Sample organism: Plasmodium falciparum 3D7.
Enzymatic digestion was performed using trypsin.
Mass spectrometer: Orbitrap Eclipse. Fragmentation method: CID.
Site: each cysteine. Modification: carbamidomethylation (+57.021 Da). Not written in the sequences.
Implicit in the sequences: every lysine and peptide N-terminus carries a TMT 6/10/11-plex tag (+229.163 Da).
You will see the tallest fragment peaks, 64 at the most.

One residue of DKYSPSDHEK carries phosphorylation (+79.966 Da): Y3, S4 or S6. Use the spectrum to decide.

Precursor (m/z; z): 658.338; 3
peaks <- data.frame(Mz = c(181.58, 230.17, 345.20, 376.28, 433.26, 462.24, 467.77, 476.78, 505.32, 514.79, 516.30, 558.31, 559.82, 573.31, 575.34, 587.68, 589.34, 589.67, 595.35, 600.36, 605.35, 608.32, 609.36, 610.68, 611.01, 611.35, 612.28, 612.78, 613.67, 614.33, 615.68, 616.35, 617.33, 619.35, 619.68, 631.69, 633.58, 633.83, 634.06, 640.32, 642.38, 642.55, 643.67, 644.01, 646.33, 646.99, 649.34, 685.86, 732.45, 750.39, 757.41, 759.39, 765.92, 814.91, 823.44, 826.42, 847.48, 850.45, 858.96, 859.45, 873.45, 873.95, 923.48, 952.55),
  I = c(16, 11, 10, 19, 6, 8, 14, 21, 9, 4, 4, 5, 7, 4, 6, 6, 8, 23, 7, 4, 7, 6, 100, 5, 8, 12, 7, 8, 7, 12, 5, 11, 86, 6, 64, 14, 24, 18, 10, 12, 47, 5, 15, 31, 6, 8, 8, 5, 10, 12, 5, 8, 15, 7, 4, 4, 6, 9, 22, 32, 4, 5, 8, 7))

The modification lies on S6, hence DKYSPS(ph)DHEK. Ion(s) b4(2+) at 476.78 and b4 at 952.55: match for S6, no match for S4. Take b3(2+) at 433.26, b4(2+) at 476.78 and b4 at 952.55: this evidence fits S6 and not Y3.

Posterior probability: 98%
What each peak is: y1 at 376.28, y2 at 505.32, y3 at 642.38, y4 at 757.41, y9(2+) at 814.91, b1 at 345.20, b3(2+) at 433.26, b4 at 952.55, b4(2+) at 476.78, y5-H3PO4 at 826.42, y6-H3PO4 at 923.48, y6-H3PO4(2+) at 462.24, y9-H3PO4(2+) at 765.92, b4-H2O(2+) at 467.77, b5-H2O(2+) at 516.30, b6-H3PO4(2+) at 559.82, b7-H3PO4(2+) at 617.33, b8-H3PO4(2+) at 685.86, b9-H3PO4(2+) at 750.39, tag ion at 230.17